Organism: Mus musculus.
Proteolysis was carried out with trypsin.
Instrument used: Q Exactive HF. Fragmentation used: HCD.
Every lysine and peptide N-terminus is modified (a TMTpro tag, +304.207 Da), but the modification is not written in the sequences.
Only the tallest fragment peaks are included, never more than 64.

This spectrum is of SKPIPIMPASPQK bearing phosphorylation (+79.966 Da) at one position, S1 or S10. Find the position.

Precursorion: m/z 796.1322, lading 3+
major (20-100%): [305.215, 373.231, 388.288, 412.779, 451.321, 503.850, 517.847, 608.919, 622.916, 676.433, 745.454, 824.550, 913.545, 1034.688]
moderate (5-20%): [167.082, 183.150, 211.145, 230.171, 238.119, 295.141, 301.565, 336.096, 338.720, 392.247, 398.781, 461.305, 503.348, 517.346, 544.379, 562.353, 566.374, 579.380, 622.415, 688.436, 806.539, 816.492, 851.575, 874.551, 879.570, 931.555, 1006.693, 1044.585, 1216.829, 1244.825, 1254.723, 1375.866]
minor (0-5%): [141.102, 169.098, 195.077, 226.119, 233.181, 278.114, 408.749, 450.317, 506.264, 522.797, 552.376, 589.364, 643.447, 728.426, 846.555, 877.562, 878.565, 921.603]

Checked against b2^2+ at 412.779, b4^2+ at 517.847 and b6^2+ at 622.916: S10 fits, no fit for S1. The modification is on S10: SKPIPIMPAS[+79.9663]PQK.

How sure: 99%
Matched peaks: 451.321 y1, 579.380 y2, 676.433 y3, 338.720 y3^2+, 506.264 y6^2+, 392.247 b1, 824.550 b2, 412.779 b2^2+, 921.603 b3, 461.305 b3^2+, 1034.688 b4, 517.847 b4^2+, 566.374 b5^2+, 1244.825 b6, 622.916 b6^2+, 1375.866 b7, 688.436 b7^2+, 562.353 y2-NH3, 745.454 y4-H3PO4, 373.231 y4-H3PO4^2+, 816.492 y5-H3PO4, 408.749 y5-H3PO4^2+, 913.545 y6-H3PO4, 1044.585 y7-H3PO4, 522.797 y7-H3PO4^2+, 1254.723 y9-H3PO4, 806.539 b2-H2O, 1006.693 a4, 1216.829 a6, 141.102 internal PA-CO, 169.098 internal PA, 183.150 internal PI-CO, 211.145 internal PI, 226.119 internal PQ, 336.096 internal PAS[+79.9663], 643.447 internal KPI, 305.215 intact tag